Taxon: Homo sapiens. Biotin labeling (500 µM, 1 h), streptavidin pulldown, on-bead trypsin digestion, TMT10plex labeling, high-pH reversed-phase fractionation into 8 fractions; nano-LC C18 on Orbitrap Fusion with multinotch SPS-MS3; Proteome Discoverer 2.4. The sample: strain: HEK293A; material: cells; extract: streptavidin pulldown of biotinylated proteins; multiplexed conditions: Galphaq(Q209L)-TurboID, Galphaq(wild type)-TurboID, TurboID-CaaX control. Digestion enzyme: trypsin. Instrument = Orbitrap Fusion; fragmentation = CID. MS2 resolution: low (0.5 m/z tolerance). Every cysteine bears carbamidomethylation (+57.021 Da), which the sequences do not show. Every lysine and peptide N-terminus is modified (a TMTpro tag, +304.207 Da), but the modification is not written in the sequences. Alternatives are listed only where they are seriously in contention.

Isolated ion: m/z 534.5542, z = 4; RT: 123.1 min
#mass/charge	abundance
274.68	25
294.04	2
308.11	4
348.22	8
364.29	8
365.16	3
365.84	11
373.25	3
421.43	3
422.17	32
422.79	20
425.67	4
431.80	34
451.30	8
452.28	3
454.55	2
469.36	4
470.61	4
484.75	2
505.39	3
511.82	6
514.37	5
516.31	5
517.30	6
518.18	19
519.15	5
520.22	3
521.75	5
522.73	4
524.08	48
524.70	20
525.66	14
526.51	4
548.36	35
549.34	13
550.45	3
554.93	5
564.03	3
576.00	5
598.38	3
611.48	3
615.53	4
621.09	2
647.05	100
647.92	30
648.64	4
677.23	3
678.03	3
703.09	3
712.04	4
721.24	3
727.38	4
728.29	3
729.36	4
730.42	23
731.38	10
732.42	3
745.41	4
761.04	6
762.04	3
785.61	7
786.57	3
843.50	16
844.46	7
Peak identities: [(647.05, "y9++"), (548.36, "y2"), (274.68, "y2++"), (730.42, "b5"), (843.50, "b6"), (549.34, "y2 13C"), (365.84, "b5++"), (731.38, "b5 13C"), (451.30, "y1"), (844.46, "b6 13C"), (516.31, "b3"), (452.28, "y1 13C")]
Interpretation: GPGVDLPSVNLSM[Oxidation]PK [very high]
Formula: C82[13C]14H161N19[15N]4O28S
Theoretical neutral mass: 2134.1953 Da
Explained intensity: 40%
Neutral mass: 2134.188 Da
Residues the ladder does not order: G1-G3, V4-D5, P7-M13